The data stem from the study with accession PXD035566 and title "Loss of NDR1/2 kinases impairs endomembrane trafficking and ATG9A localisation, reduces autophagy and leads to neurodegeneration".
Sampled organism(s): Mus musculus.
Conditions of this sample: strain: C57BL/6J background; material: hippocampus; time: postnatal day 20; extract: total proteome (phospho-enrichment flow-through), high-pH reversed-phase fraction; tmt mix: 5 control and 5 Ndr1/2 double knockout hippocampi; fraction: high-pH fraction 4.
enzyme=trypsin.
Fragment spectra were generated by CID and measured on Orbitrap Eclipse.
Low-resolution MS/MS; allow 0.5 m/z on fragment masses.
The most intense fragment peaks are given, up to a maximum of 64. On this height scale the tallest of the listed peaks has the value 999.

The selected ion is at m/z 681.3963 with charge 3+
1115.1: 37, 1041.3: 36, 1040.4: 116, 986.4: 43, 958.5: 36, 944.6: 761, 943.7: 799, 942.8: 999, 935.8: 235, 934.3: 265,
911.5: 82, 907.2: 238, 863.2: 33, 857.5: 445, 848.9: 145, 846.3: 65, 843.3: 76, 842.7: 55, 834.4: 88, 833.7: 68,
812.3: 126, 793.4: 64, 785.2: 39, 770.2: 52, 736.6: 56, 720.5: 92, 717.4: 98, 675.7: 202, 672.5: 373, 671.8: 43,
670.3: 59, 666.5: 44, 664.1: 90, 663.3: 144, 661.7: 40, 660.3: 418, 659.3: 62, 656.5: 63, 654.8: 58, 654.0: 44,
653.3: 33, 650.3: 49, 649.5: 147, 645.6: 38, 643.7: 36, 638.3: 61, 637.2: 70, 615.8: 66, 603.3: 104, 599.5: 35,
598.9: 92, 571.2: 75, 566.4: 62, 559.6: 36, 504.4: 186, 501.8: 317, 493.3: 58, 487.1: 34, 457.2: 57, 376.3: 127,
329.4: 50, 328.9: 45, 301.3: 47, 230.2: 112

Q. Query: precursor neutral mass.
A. In daltons, 2041.167, from (m/z − 1.00728) × 3.

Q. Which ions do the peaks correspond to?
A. [(301.3, "a1"), (376.3, "y1"), (457.2, "b2"), (501.8, "y6 2+"), (504.4, "y2"), (571.2, "b3"), (598.9, "b8 2+"), (603.3, "y3"), (615.8, "y8 2+"), (663.3, "b9 2+"), (675.7, "p-H2O 3+"), (717.4, "y4"), (720.5, "b10 2+"), (736.6, "y10 2+"), (793.4, "y11 2+"), (812.3, "b5"), (834.4, "b12 2+"), (846.3, "y5"), (848.9, "y12-NH3 2+ or y12-H2O 2+"), (857.5, "y12 2+"), (911.5, "b6"), (1040.4, "b7"), (1041.3, "b7 iso1")]

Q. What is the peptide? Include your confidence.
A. [TMT6plex]-VQNLQVERENVQK[TMT6plex]
Estimated confidence: 0.99
Also possible: none close

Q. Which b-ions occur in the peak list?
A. b2, b3, b5, b6, b7, b8, b9, b10 and b12.

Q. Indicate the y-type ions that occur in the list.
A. y1, y2, y3, y4, y5, y6, y8, y10, y11 and y12.

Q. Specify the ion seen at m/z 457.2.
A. The ion at m/z 457.2 is b2, corresponding to the first 2 residues (VQ), charge 1+.

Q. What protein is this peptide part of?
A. Calmin (Clmn, Q8C5W0), residues 23 to 35.